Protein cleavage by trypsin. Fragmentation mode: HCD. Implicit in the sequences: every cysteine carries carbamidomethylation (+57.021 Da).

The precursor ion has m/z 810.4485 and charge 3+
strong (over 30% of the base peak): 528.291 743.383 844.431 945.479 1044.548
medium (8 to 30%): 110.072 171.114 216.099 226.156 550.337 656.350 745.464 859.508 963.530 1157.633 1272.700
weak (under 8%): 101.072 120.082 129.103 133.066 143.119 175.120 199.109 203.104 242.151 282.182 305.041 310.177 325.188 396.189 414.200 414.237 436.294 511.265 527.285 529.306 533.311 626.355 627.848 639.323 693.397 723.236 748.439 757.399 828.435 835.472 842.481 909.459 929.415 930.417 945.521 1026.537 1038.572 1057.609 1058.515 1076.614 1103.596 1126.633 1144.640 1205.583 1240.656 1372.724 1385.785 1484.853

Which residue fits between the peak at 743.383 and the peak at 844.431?
For a gap of 101.048, the match is threonine (T), with residue mass 101.048.

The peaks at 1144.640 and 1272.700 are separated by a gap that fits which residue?
That is a gap of 128.060, so it matches glutamine (Q) (residue mass 128.059).

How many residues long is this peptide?
22 amino acid residues.

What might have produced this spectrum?
(pyro)-QVVPKPINPTSQIVTTSQPQQR (almost certain)

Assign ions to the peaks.
101.072 Imm-Q
171.114 internal-PT-CO
175.120 y1
199.109 internal-PT
203.104 internal-TT
216.099 internal-SQ
226.156 internal-PK
242.151 internal-QI
282.182 a3
310.177 b3
325.188 internal-PIN
414.200 internal-PTSQ
436.294 internal-PKPI
511.265 y4-NH3
527.285 internal-PTSQI
528.291 y4
529.306 b10++
550.337 internal-PKPIN
626.355 internal-PTSQIV
627.848 b12-H2O++
639.323 y5-NH3
656.350 y5
693.397 b13++
743.383 y6
745.464 b7
835.472 b16-NH3++
842.481 b8-NH3
844.431 y7
859.508 b8
945.479 y8
1026.537 y9-H2O
1044.548 y9
1057.609 b10
1126.633 b11-H2O
1144.640 b11
1157.633 y10
1272.700 b12
1372.724 y12
1385.785 b13
1484.853 b14

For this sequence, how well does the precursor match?
With a calculated m/z of 810.4431, the error comes to +6.7 ppm.

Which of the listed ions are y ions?
y1, y4, y5, y6, y7, y8, y9, y10 and y12.